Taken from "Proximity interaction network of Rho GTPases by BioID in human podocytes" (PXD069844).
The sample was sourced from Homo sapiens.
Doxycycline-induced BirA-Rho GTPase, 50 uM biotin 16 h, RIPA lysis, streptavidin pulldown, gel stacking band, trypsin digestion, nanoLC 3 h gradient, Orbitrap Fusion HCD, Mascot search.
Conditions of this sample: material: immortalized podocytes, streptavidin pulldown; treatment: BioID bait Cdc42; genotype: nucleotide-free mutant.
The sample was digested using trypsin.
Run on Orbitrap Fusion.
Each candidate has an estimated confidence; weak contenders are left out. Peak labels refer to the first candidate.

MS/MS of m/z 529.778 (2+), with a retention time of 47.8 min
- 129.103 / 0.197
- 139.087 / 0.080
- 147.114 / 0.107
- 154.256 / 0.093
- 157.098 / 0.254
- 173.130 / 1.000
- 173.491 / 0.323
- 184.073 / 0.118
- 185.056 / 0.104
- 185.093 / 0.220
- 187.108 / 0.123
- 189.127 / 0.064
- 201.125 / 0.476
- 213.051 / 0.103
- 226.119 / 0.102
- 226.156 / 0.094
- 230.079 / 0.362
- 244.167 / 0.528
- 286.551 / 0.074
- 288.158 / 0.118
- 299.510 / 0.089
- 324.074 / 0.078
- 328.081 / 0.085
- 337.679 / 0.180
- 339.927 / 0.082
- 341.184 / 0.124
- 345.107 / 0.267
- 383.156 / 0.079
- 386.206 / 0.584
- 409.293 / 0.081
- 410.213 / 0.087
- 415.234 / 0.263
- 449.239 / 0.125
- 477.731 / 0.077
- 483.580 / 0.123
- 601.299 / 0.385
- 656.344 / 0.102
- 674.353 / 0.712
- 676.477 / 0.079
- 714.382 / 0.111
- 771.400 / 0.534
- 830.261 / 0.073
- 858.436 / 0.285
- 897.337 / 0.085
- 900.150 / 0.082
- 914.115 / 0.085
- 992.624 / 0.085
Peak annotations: 147.114 y1 +K | 449.239 y4 +SQS | 674.353 y6 +PQ | 337.679 y6²⁺ | 771.400 y7 +P | 386.206 y7²⁺ | 858.436 y8 +S | 201.125 b2 +SL | 288.158 b3 +S | 129.103 y1-H2O | 656.344 y6-H2O | 173.130 a2 | 157.098 internal SP-CO | 185.093 internal SP | 226.119 internal PQ
Putative IDs: {"SLSPPQSQSK": "99%"}
Mods: none; Formula: C44H75N13O17; Species: Homo sapiens
Another precursor seems to contribute: NDDIADGNPK (2+, m/z 529.74): 230.079 b2 | 244.167 y2 | 345.107 b3 | 415.234 y4 | 601.299 y6 | 714.382 y7